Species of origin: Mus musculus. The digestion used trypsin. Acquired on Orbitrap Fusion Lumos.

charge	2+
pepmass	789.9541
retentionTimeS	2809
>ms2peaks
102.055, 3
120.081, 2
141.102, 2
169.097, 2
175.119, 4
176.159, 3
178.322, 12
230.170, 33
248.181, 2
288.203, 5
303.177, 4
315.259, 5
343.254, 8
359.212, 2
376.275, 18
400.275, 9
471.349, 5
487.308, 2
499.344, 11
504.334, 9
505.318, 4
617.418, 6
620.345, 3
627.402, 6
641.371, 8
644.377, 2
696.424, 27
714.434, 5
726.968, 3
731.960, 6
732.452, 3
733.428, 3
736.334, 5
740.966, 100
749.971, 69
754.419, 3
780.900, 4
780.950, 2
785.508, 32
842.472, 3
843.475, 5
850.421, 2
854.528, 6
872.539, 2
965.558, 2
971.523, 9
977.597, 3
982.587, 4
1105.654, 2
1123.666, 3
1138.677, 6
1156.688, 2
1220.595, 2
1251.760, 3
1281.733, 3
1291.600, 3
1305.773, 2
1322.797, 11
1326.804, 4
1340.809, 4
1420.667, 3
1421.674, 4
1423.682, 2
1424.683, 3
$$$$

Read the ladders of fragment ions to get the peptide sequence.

In neutral form, the 2+ precursor at m/z 789.9541 has a mass of 1577.894 Da.

y ladder as read from the C-terminus, with water plus a proton (19.018) as the base:
y1 376.275: +357.257 = K(+229.16)
y2 504.334: +128.059 = Q
y3 617.418: +113.084 = L/I
y5 785.508: +168.090 = maybe A + P; order not shown
Final y -> MH+: 793.39 = residues not identified by this step

Reading the b ions from the N-terminus, with a proton (1.007) as the start:
b1 343.254: +342.247 = L/I with the terminal +229.16
b2 400.275: +57.021 = G
b3 499.344: +99.069 = V
b4 627.402: +128.058 = Q

From b 627.402, y 785.508 and the neutral mass: 167.00 = S(+79.97)

Putting the steps together: [TMT6plex]-LGVQS[Phospho]<gap 168.090>LQK[TMT6plex]. This is not a full sequence. Leu and Ile weigh the same, so both are written L.

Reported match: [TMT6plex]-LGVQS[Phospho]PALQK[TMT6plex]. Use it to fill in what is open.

168.090 = PA (calculated 168.090)
The peptide's calculated mass is 1577.895 Da.

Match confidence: near certain
Marked peaks:
141.102 int PA-CO
169.097 int PA
230.170 intact tag
315.259 a1
343.254 b1
376.275 y1
400.275 b2
471.349 a3
487.308 y2-NH3
499.344 b3
504.334 y2
617.418 y3
627.402 b4
696.424 b5-H3PO4
740.966 precursor-H3PO4^2
780.950 precursor-H2O^2
785.508 y5
854.528 y6-H3PO4
977.597 b8-H3PO4
982.587 y7-H3PO4
1105.654 b9-H3PO4
1138.677 y9-H3PO4